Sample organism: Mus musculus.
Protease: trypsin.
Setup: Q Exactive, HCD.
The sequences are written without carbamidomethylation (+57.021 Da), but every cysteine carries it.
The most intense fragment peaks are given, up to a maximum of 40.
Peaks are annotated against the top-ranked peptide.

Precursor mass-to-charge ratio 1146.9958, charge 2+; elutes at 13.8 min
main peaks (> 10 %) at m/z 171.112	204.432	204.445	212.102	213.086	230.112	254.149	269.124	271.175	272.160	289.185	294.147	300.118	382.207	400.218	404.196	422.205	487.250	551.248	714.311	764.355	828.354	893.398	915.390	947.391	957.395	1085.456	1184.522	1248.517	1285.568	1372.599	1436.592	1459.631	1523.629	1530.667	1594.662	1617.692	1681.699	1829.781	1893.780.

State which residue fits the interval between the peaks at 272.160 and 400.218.
That is a gap of 128.058, so it matches glutamine (Q) (residue mass 128.059).

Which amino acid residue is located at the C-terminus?
That is lysine (K).

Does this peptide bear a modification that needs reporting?
Yes, it is modified: oxidation on M19.

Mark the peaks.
{"294.15": "y2 +M(ox)K", "422.21": "y3 +Q", "551.25": "y4 +E", "714.31": "y5 +Y", "828.35": "y6 +N", "957.40": "y7 +E", "1085.46": "y8 +Q", "1248.52": "y9 +Y", "1436.59": "y11 +ST", "1523.63": "y12 +S", "1594.66": "y13 +A", "1681.70": "y14 +S", "1893.78": "y16 +PD", "947.39": "y16++", "171.11": "b2 +LG", "272.16": "b3 +T", "400.22": "b4 +Q", "404.20": "y3-H2O", "487.25": "y4-CH4SO", "764.36": "y6-CH4SO", "893.40": "y7-CH4SO", "1184.52": "y9-CH4SO", "1285.57": "y10-CH4SO", "1372.60": "y11-CH4SO", "1459.63": "y12-CH4SO", "1530.67": "y13-CH4SO", "1617.69": "y14-CH4SO", "1829.78": "y16-CH4SO", "915.39": "y16-CH4SO++", "254.15": "b3-H2O", "382.21": "b4-H2O", "212.10": "TQ-H2O internal", "213.09": "PD internal", "230.11": "TQ internal", "300.12": "PDS internal"}

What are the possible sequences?
LGTQPDSASSTYQENYEQM(ox)K
ID confidence: secure, 99%

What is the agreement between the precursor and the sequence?
The mass error is -3.6 ppm, as the calculated m/z is 1146.9999.

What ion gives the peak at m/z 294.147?
m/z 294.147 is labelled y2, which refers to the last 2 residues (MK), charge 1+.

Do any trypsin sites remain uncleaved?
No missed cleavages.